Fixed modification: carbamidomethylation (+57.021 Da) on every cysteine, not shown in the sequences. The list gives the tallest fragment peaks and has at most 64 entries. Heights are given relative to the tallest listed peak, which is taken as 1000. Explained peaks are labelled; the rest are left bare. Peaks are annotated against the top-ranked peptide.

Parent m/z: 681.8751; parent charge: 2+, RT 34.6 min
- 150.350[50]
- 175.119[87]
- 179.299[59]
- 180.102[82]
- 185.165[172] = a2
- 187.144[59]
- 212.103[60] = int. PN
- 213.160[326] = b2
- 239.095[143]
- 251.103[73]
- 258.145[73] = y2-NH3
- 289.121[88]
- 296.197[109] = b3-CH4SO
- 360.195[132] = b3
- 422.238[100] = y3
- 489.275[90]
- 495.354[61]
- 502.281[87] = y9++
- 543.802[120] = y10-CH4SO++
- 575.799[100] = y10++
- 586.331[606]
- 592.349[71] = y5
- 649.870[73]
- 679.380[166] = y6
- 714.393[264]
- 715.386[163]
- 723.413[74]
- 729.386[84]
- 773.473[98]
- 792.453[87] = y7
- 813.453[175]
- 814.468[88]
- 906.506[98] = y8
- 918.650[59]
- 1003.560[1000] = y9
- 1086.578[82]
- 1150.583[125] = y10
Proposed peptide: VLM[Oxidation]PNISGIFQK 99%
Modifications: oxidation on M3; Molecular formula: C62H103N15O17S; Monoisotopic mass: 1361.7377 Da; Matched intensity: 52%; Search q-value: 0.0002; Measured neutral mass: 1361.736 Da

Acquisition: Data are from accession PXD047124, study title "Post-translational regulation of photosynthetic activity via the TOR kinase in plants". The biological material was derived from Nicotiana benthamiana. Proteolytic enzyme: trypsin. Tandem mass spectra were obtained on Q Exactive by means of HCD fragmentation.